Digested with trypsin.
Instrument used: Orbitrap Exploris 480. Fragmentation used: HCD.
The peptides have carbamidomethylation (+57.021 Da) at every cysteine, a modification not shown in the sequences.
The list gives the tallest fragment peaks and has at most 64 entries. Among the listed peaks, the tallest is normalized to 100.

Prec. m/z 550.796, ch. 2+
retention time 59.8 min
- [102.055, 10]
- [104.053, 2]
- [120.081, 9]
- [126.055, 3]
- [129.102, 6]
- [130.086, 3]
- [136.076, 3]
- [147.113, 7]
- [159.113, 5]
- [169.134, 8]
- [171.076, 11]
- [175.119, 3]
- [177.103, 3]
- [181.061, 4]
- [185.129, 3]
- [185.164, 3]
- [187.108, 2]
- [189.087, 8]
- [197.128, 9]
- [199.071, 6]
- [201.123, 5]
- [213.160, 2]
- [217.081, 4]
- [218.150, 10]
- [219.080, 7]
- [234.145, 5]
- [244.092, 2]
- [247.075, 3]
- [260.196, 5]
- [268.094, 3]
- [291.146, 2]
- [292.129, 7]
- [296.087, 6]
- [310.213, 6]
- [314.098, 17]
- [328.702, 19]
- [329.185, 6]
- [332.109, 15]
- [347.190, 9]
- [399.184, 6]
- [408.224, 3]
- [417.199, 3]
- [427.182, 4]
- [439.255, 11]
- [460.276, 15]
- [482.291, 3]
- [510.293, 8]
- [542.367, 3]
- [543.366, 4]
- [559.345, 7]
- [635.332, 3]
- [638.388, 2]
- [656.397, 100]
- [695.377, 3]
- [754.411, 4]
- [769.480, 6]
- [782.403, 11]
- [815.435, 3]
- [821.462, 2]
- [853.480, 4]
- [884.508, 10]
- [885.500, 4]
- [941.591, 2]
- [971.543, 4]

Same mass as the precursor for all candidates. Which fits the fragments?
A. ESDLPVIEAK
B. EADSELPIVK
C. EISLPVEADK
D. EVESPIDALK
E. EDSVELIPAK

A fits best. Matching b and y ions: 12 for A, 2 for B, 2 for C, 6 for D and 5 for E.

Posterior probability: 0.99
Fragment assignments: 656.397 [y6]; 328.702 [y6^2+]; 314.098 [b3-H2O]; 332.109 [b3]; 460.276 [y4]; 439.255 [int(PVIE)]; 102.055 [a1]; 884.508 [y8]; 218.150 [y2]; 347.190 [y3]; 197.128 [int(PV)]; 510.293 [int(PVIEA)]; 169.134 [int(PV-CO)]; 189.087 [a2]; 147.113 [y1]; 559.345 [y5]; 769.480 [y7]; 129.102 [y1-H2O]; 329.185 [y3-H2O]; 310.213 [int(LPV)]; 199.071 [b2-H2O]; 201.123 [y2-NH3]; 971.543 [y9]; 217.081 [b2]; 427.182 [b4-H2O]; 130.086 [y1-NH3]; 185.164 [int(VI-CO)]; 638.388 [y6-H2O]; 213.160 [int(VI)]